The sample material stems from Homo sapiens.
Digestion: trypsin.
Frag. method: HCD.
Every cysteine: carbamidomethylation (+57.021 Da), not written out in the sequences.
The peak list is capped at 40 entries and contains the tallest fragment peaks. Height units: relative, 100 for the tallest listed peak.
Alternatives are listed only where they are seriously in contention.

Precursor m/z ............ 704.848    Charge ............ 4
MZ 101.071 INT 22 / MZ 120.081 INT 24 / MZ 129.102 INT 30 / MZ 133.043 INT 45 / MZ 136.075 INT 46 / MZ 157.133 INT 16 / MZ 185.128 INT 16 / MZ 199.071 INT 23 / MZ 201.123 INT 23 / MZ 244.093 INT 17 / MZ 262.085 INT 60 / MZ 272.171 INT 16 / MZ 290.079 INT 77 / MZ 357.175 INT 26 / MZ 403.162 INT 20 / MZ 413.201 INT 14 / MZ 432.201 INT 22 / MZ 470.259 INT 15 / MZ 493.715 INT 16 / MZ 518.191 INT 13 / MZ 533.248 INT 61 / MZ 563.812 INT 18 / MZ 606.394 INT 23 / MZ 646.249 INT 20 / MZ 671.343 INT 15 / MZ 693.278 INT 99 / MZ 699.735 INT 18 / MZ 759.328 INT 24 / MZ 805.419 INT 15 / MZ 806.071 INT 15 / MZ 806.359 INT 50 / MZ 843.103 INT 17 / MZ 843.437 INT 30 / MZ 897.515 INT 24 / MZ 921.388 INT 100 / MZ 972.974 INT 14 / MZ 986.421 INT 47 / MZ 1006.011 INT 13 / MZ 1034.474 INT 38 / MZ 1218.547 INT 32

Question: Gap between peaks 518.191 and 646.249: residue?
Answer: Between the peaks lies a gap of 128.058, matching glutamine (Q), for which the residue mass is 128.059.

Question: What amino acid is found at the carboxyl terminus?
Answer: Arginine, written R.

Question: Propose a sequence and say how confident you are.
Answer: CELDQLLQDKIKNPSIDLCTCPR (secure)

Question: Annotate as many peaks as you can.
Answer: y2 (272.17), y3 (432.20), y4 (533.25), y5 (693.28), y6 (806.36), y7 (921.39), y8 (1034.47), y10 (1218.55), y16++ (972.97), y21+++ (843.10), b2 (290.08), b3 (403.16), b4 (518.19), b5 (646.25), b6 (759.33), b17++ (1006.01), a1 (133.04), a2 (262.09), internal SI (201.12), internal DQ (244.09), internal LDQ (357.18), internal PSID (413.20), internal LDQL (470.26), imm(Q) (101.07), y21+++ iso1 (843.44)